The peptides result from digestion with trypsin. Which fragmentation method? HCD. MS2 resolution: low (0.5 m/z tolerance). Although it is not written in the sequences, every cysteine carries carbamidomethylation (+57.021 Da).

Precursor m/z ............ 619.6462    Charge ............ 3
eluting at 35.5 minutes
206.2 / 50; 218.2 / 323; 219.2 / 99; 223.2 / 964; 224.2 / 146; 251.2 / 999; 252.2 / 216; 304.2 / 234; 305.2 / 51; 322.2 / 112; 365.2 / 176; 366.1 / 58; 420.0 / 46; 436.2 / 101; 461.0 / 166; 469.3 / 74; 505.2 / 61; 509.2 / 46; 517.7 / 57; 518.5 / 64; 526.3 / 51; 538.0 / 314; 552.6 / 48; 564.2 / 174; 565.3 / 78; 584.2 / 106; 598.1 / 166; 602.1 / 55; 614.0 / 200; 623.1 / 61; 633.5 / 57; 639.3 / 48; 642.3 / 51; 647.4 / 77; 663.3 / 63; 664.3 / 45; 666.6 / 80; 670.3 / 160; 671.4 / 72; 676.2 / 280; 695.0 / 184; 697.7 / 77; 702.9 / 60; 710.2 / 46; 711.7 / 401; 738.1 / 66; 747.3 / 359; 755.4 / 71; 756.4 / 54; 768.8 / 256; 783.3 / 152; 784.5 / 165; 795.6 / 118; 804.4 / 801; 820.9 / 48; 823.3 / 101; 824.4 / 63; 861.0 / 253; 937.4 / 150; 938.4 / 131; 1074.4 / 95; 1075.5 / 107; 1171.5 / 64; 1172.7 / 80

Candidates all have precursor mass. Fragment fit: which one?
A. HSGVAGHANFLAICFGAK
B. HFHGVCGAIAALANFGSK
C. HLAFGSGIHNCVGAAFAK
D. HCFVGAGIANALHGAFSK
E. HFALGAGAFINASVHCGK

HLAFGSGIHNCVGAAFAK, labeled C.

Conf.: 99%
Ions assigned:
251.2 b(2)
223.2 a(2)
804.4 y(16)^2+
711.7 b(14)^2+
747.3 b(15)^2+
218.2 y(2)
538.0 y(10)^2+
676.2 b(13)^2+
768.8 y(15)^2+
304.2 b(3)-18
695.0 y(14)^2+
365.2 y(3)
564.2 y(6)
598.1 b(11)^2+
461.0 b(9)^2+
670.3 b(7)
783.3 b(8)
937.4 y(9)
322.2 b(3)
823.3 y(8)
436.2 y(4)
1074.4 y(10)
666.6 y(13)^2+
565.3 y(6) isotope
647.4 b(12)^2+
671.4 b(7) isotope
755.4 a(8)
663.3 y(7)
824.4 y(8) isotope
623.1 y(12)^2+
366.1 y(3) isotope
517.7 b(10)^2+
642.3 a(7)
526.3 b(5)